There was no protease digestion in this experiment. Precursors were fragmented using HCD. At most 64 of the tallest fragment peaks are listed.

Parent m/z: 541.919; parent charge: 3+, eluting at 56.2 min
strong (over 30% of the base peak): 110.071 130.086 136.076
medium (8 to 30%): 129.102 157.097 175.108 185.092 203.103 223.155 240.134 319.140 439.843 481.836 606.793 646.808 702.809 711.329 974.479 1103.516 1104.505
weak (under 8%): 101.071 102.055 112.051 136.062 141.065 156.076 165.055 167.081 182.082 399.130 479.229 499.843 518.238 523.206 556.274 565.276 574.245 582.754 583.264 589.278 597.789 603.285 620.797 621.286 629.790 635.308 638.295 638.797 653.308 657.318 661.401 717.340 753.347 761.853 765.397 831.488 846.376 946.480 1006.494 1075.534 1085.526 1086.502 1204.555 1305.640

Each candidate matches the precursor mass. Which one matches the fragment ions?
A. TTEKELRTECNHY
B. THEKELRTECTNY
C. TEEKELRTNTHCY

A, sequence TTEKELRTECNHY. Series b and y, matched ions: 10 for A, 2 for B and 3 for C.

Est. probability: 99%
Assignments: immonium H at 110.071, immonium Y at 136.076, a2 at 175.108, b2 at 203.103, y2 at 319.140, b2-18 at 185.092, y11^2 at 711.329, y10^2 at 646.808, y11-17^2 at 702.809, y9^2 at 582.754, y1 at 182.082, y10-17^2+i at 638.797, immonium E at 102.055, y10-17^2 at 638.295, y12^2 at 761.853, y8^2 at 518.238, y9-17^2 at 574.245, y12-17^2 at 753.347, b5 at 589.278, b11^2 at 653.308